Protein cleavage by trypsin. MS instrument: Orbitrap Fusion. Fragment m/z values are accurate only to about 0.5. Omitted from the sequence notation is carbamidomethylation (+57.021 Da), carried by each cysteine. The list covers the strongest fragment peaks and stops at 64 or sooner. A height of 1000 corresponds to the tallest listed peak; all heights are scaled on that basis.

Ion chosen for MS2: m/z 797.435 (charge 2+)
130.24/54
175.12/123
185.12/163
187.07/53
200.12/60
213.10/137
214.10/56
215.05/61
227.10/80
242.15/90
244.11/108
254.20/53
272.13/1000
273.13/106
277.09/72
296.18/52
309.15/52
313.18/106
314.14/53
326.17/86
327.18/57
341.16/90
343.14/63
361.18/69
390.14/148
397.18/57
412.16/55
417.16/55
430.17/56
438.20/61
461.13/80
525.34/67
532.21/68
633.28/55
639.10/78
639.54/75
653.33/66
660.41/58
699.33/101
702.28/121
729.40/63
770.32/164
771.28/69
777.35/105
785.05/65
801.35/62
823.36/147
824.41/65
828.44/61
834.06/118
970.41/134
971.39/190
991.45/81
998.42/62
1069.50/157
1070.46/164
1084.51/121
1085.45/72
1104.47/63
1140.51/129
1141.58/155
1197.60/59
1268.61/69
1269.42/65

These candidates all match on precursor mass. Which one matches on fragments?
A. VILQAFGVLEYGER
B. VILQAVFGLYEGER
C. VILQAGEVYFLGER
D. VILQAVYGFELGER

Final answer: B, VILQAVFGLYEGER. Per candidate, the matched b and y ions number 12 for A, 15 for B, 8 for C and 10 for D.

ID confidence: almost certain
Annotation: 175.12 y1 | 361.18 y3 | 653.33 y5 | 823.36 y7 | 412.16 y7^2 | 970.41 y8 | 1069.50 y9 | 1140.51 y10 | 1268.61 y11 | 213.10 b2 | 326.17 b3 | 525.34 b5 | 828.44 b8 | 1104.47 b10 | 343.14 y3-H2O | 309.15 b3-NH3 | 185.12 a2 | 824.41 y7 iso1 | 1269.42 y11 iso1